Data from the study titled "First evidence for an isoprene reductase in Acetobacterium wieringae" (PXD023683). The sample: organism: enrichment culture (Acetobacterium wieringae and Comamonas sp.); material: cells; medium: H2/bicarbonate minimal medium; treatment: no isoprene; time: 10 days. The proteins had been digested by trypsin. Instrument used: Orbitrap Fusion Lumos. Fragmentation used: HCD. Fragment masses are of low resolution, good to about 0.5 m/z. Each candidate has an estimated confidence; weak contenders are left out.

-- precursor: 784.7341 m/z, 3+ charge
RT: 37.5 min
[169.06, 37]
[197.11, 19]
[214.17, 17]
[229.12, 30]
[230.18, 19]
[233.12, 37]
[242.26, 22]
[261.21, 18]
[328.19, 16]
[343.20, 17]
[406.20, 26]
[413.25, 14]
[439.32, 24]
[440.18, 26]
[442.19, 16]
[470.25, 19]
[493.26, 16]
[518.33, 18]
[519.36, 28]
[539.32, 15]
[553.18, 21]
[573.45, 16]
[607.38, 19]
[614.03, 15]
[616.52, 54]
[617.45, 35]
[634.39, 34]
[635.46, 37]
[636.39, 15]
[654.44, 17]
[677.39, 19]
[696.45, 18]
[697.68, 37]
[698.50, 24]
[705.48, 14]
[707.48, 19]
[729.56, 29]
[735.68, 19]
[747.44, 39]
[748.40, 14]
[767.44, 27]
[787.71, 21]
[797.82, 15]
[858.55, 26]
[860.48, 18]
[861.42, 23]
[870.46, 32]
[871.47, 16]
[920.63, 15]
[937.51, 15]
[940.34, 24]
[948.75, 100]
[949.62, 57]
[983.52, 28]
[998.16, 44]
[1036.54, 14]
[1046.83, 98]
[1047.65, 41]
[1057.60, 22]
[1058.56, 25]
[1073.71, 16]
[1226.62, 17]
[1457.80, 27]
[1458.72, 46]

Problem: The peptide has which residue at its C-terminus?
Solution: It is lysine (K).

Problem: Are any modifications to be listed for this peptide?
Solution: No, none to report.

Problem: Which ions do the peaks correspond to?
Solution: 406.20 y(4), 519.36 y(5) +I, 634.39 y(6) +D, 747.44 y(7) +I, 616.52 y(11)²⁺, 1457.80 y(13) +PE, 729.56 y(13)²⁺, 797.82 y(14)²⁺ +H, 614.03 y(16)³⁺ +PF, 948.75 y(17)²⁺ +G, 998.16 y(18)²⁺ +V, 1046.83 y(19)²⁺ +P, 261.21 b(2) +FL, 439.32 b(4)-H2O, 233.12 a(2), 748.40 y(7) M+1

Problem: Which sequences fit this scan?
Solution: {"FLPVGPFHPENEQIIDISGDK": "99%"}

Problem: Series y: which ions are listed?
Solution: y4, y5, y6, y7, y11, y13, y14, y16, y17, y18 and y19.

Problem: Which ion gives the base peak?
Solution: mz=948.75; ion=y(17)²⁺; description=the last 17 residues (GPFHPENEQIIDISGDK), charge 2+